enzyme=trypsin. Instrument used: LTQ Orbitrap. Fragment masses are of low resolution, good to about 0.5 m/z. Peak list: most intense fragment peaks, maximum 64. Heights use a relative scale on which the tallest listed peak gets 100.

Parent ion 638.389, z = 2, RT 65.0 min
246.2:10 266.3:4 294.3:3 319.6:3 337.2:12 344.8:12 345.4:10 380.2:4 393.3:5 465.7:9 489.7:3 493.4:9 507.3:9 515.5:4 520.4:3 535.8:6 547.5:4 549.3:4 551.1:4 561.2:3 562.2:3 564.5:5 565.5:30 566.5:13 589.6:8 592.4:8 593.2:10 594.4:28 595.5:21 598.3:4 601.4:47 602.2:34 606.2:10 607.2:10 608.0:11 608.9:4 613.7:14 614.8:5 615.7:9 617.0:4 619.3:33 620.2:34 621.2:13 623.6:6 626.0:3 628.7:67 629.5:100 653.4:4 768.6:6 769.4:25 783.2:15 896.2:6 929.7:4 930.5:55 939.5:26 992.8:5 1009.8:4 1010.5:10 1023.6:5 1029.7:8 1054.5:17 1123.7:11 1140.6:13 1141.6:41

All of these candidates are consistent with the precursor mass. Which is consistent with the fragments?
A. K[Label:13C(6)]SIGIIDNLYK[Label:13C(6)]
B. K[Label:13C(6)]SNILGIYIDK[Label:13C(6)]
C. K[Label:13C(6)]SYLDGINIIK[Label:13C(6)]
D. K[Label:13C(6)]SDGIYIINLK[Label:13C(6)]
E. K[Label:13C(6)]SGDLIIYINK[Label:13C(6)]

The answer is D. Matched ions (b and y): 4 for A, 5 for B, 10 for C, 15 for D and 10 for E.

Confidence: very high, 99%
Interpreted peaks:
  266.3 y2
  337.2 b3
  380.2 y3
  493.4 y4
  507.3 b5
  606.2 y5
  629.5 p-H2O²⁺
  653.4 b6-NH3
  769.4 y6
  783.2 b7
  939.5 y8
  1010.5 b9
  1054.5 y9
  1123.7 b10
  1141.6 y10